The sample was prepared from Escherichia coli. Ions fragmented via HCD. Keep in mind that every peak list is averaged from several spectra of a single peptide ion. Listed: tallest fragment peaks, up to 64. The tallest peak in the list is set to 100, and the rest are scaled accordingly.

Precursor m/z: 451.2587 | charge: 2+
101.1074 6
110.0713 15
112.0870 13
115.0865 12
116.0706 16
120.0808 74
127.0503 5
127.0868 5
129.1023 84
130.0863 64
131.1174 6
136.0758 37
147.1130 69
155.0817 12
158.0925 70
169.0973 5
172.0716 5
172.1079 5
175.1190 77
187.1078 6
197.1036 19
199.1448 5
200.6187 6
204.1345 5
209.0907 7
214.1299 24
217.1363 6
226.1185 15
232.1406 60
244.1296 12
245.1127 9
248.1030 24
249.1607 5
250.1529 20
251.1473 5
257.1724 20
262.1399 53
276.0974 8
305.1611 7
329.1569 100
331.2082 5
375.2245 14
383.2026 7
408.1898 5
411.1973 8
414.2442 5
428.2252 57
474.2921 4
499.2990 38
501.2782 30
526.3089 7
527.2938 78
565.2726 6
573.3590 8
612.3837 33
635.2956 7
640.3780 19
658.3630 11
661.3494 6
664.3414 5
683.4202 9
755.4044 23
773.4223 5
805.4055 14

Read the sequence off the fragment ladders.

Precursor: m/z 451.2587; charge: 2+; neutral mass: 900.503 Da.

Starting from water plus a proton (19.018), the y series reads from the C-terminus:
y1 147.1130: +128.0952 = K
y2 262.1399: +115.0269 = D
y3 375.2245: +113.0846 = L/I
y4 474.2921: +99.0676 = V
y5 573.3590: +99.0669 = V
Subtract the last y ion from the whole peptide (MH+): 328.15 = a gap, left open

b ladder as read from the N-terminus, with a proton (1.007) as the base:
b2 214.1299: +213.1226 = tentatively G + R, or N + V, order unknown
b3 329.1569: +115.0270 = a mass that would fit D
b4 428.2252: +99.0683 = V
b5 527.2938: +99.0686 = V
b6 640.3780: +113.0842 = L/I
b7 755.4044: +115.0264 = D
(MH+ - H2O) less the final b ion: 128.10 = K

From these steps alone: (213.1226 Da)(115.0270 Da)VVLDK. Read L as L or I.

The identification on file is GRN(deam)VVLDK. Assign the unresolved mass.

213.1226 = GR (calculated 213.123)
115.0270 = N(deam) (calculated 115.027)
The peptide's calculated mass is 900.503 Da.

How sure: near certain, 99%
Explained peaks: 101.1074 [imm(K)], 112.0870 [imm(R-NH3)], 129.1023 [y1-H2O], 130.0863 [y1-NH3], 147.1130 [y1], 197.1036 [b2-NH3], 199.1448 [internal VV], 214.1299 [b2], 244.1296 [y2-H2O], 245.1127 [y2-NH3], 262.1399 [y2], 329.1569 [b3], 375.2245 [y3], 411.1973 [b4-NH3], 428.2252 [b4], 474.2921 [y4], 499.2990 [a5], 527.2938 [b5], 573.3590 [y5], 612.3837 [a6], 640.3780 [b6], 755.4044 [b7]